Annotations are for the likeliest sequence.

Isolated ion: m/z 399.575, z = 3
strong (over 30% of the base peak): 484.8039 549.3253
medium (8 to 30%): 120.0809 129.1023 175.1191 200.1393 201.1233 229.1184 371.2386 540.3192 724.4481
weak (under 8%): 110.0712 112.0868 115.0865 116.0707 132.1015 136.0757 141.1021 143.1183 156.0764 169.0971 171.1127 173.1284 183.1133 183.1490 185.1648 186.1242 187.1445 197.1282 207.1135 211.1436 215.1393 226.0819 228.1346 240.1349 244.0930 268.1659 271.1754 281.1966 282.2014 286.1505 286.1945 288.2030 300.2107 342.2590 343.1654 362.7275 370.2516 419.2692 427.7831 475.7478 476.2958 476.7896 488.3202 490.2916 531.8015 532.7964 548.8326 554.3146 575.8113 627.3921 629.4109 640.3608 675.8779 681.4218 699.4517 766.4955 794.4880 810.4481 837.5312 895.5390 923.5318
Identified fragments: 175.1191 = y_1, 288.2030 = y_2, 488.3202 = y_4, 371.2386 = y_6(2+), 427.7831 = y_7(2+), 484.8039 = y_8(2+), 549.3253 = y_9(2+), 229.1184 = b_2, 343.1654 = b_3, 810.4481 = b_7, 271.1754 = y_2-NH3, 627.3921 = y_5-NH3, 724.4481 = y_6-NH3, 362.7275 = y_6-NH3(2+), 837.5312 = y_7-NH3, 419.2692 = y_7-NH3(2+), 476.2958 = y_8-NH3(2+), 540.3192 = y_9-H2O(2+), 201.1233 = a_2, 183.1490 = internal-LP-CO, 200.1393 = internal-NL-CO, 211.1436 = internal-LP, 226.0819 = internal-EN-H2O, 228.1346 = internal-NL, 244.0930 = internal-EN, 112.0868 = imm(R-NH3)
Putative peptide: VENLPRTVIR
Probability: 99%
Chemical formula: C52H93N17O15 | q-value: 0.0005 | Species: Homo sapiens | Observed mass: 1195.703 Da

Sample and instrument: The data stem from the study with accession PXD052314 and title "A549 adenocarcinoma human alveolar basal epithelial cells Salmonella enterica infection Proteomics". Species in the dataset: Escherichia coli and Homo sapiens. Conditions of this sample: strain: A549; material: cells. Protease: none. Spectra were acquired by HCD fragmentation; the instrument was Orbitrap Exploris 480.